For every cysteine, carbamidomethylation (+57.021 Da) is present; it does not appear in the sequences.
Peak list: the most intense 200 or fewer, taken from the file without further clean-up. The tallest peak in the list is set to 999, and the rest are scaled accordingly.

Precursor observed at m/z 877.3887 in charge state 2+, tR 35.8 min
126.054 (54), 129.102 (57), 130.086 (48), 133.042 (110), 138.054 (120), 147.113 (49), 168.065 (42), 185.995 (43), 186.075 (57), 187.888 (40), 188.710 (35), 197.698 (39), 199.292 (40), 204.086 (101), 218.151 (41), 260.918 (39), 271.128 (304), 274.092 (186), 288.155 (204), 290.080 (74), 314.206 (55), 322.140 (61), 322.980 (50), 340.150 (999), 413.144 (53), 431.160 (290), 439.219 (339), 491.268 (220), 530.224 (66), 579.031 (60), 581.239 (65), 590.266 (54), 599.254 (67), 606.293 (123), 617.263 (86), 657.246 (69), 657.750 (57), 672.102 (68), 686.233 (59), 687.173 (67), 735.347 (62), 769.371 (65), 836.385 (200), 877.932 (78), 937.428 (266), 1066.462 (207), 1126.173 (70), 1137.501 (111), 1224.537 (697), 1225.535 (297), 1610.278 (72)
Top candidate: [Formyl]-IECVSAETTEDCIAK 0.80
Annotation: 129.102 -> y1-H2O+, 130.086 -> y1-NH3+, 133.042 -> imm(C(cam)), 147.113 -> y1+, 218.151 -> y2+, 271.128 -> b2+, 290.080 -> internal-EC, 314.206 -> y3-NH3+, 413.144 -> b3-H2O+, 431.160 -> b3+, 491.268 -> y4+, 530.224 -> b4+, 599.254 -> b5-H2O+, 606.293 -> y5+, 617.263 -> b5+, 735.347 -> y6+, 836.385 -> y7+, 937.428 -> y8+, 1066.462 -> y9+, 1137.501 -> y10+, 1224.537 -> y11+, 1225.535 -> y11+ isotope

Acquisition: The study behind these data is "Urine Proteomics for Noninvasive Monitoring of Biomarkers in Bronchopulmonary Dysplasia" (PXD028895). The analysed material came from Homo sapiens. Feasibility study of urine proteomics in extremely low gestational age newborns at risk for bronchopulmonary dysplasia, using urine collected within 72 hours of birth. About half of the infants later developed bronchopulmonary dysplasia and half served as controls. 50 µL urine processed by MStern Blotting (PVDF membrane-based 96-well digestion); LC-MS/MS on Q Exactive with data-dependent acquisition. Sample conditions: material: urine; time: within 72 hours of birth; extract: MStern Blotting tryptic digest. Proteins were digested with trypsin. Spectra were acquired by HCD fragmentation; the instrument was Q Exactive.